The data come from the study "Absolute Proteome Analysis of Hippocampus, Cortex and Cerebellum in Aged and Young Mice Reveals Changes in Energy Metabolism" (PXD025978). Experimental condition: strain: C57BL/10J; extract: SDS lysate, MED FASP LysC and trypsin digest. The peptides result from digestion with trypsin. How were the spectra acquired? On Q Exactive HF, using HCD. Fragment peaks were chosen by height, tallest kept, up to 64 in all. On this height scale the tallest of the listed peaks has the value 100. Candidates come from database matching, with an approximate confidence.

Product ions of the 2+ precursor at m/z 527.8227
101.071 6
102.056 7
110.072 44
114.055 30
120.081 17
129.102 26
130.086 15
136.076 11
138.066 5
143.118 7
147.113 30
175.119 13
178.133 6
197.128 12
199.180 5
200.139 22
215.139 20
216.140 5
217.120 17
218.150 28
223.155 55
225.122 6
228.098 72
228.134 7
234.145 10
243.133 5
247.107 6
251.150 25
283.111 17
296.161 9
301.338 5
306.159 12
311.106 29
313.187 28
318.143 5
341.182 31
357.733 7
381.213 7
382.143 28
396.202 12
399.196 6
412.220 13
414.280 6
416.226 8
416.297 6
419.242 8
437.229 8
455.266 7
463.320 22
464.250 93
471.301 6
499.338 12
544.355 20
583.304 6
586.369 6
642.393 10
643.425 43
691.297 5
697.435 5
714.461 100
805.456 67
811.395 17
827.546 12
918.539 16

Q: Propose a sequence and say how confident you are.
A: [Acetyl]-ANIAVQRIK (prob. 99%)

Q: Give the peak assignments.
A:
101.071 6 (immonium Q)
102.056 7 (n/a)
110.072 44 (n/a)
114.055 30 (b1)
120.081 17 (n/a)
129.102 26 (y1-H2O)
130.086 15 (y1-NH3)
136.076 11 (n/a)
138.066 5 (n/a)
143.118 7 (n/a)
147.113 30 (y1)
175.119 13 (n/a)
178.133 6 (n/a)
197.128 12 (n/a)
199.180 5 (n/a)
200.139 22 (n/a)
215.139 20 (n/a)
216.140 5 (n/a)
217.120 17 (n/a)
218.150 28 (n/a)
223.155 55 (n/a)
225.122 6 (n/a)
228.098 72 (b2)
228.134 7 (n/a)
234.145 10 (n/a)
243.133 5 (n/a)
247.107 6 (n/a)
251.150 25 (n/a)
283.111 17 (n/a)
296.161 9 (n/a)
301.338 5 (n/a)
306.159 12 (n/a)
311.106 29 (n/a)
313.187 28 (a3)
318.143 5 (n/a)
341.182 31 (b3)
357.733 7 (y6++)
381.213 7 (n/a)
382.143 28 (n/a)
396.202 12 (n/a)
399.196 6 (n/a)
412.220 13 (b4)
414.280 6 (y7++)
416.226 8 (n/a)
416.297 6 (y3)
419.242 8 (n/a)
437.229 8 (n/a)
455.266 7 (n/a)
463.320 22 (n/a)
464.250 93 (n/a)
471.301 6 (y8++)
499.338 12 (n/a)
544.355 20 (y4)
583.304 6 (n/a)
586.369 6 (n/a)
642.393 10 (n/a)
643.425 43 (y5)
691.297 5 (n/a)
697.435 5 (y6-NH3)
714.461 100 (y6)
805.456 67 (n/a)
811.395 17 (n/a)
827.546 12 (y7)
918.539 16 (n/a)

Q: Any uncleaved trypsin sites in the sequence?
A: The enzyme failed to cut after R7, giving a count of 1.

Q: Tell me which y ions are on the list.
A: y1, y3, y4, y5, y6, y7 and y8.